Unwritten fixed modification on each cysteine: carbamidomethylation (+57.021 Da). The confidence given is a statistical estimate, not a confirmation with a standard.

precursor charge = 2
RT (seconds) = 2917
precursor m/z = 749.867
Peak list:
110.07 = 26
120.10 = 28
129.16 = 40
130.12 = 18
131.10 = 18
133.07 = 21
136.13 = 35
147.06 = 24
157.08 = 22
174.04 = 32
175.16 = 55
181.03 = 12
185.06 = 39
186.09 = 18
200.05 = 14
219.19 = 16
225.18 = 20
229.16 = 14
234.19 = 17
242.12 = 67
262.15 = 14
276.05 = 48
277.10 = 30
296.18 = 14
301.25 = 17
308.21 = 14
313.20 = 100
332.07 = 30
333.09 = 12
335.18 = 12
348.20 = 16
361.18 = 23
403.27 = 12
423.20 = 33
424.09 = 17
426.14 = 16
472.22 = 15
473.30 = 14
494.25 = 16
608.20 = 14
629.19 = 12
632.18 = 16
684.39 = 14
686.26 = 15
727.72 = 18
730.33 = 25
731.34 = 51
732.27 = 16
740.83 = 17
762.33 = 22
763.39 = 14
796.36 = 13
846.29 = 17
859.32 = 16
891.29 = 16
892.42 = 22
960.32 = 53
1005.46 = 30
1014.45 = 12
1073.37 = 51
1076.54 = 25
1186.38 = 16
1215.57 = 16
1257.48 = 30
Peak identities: [(175.16, "y1 +R"), (335.18, "y2 +C"), (472.22, "y3 +H"), (632.18, "y4 +C"), (731.34, "y5 +V"), (846.29, "y6 +D"), (960.32, "y7 +N"), (1073.37, "y8 +L"), (1186.38, "y9 +I"), (1257.48, "y10 +A"), (629.19, "y10++"), (242.12, "b2 +IQ"), (313.20, "b3 +A"), (426.14, "b4 +I"), (157.08, "y1-H2O"), (225.18, "b2-NH3"), (296.18, "b3-NH3"), (740.83, "precursor-H2O++"), (110.07, "imm(H)"), (732.27, "y5 M+1")]
Peptide: IQAILNDVCHCR (0.99)
Modified residues: only the fixed ones | Calculated monoisotopic mass: 1497.7181 Da | Intensity explained: 41% | Order not shown by the fragments: I1-Q2

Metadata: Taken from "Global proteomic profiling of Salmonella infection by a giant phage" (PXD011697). The sample was prepared from Salmonella phage SPN3US. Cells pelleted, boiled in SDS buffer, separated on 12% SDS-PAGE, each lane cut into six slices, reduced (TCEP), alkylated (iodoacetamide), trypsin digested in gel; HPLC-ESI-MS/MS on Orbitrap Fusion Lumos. The sample: material: cells; medium: M9CA medium with glucose. The protein sample was treated with trypsin for digestion. Instrument for these spectra: Orbitrap Fusion Lumos. Expect fragment mass errors of up to 0.5 m/z.